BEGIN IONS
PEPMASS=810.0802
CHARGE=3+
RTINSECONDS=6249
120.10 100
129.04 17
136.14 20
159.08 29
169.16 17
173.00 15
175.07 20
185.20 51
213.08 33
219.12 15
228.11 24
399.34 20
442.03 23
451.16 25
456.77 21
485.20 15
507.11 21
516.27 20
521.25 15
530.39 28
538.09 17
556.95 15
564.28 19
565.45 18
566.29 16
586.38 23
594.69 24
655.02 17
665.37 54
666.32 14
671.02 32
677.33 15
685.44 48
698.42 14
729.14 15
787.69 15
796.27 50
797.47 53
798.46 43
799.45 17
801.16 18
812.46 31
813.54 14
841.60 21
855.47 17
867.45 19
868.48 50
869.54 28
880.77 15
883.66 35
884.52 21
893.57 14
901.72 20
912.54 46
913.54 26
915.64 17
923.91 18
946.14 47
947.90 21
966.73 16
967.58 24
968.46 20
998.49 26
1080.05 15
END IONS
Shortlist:
* RLGDGSVIGGFAGATADAFTLFER, 99%
Modifications: none
Formula: C108H166N30O34
Calculated monoisotopic mass: 2427.2183 Da
Precursor mass error: +0.2 ppm
Protein: ATP-dependent protease subunit HslV (hslV, A0A147IW78)
Protein positions: 42-65
Fragment matches: imm F at 120.10 | y5 at 665.37 | y13++ or b7 at 685.44 | b10 at 912.54 | y7 at 883.66 | y6 at 812.46 | b11++ at 530.39 | y8 at 998.49 | b10 isotope at 913.54 | y3 at 451.16 | b6 at 586.38 | b10++ at 456.77 | y1 at 175.07 | y4 at 564.28 | a1 at 129.04 | b9 at 855.47 | y15++ at 787.69 | b12-H2O++ at 556.95 | y22++ at 1080.05 | y6 isotope at 813.54 | y5 isotope at 666.32

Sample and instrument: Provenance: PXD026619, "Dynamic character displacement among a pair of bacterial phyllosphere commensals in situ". The study's record names Rhizobium sp. Leaf68 and Sphingomonas sp. Leaf257. The protein sample was treated with trypsin for digestion. Mass spectrometer: Orbitrap Fusion. Fragmentation method: HCD. MS2 resolution: low (0.5 m/z tolerance).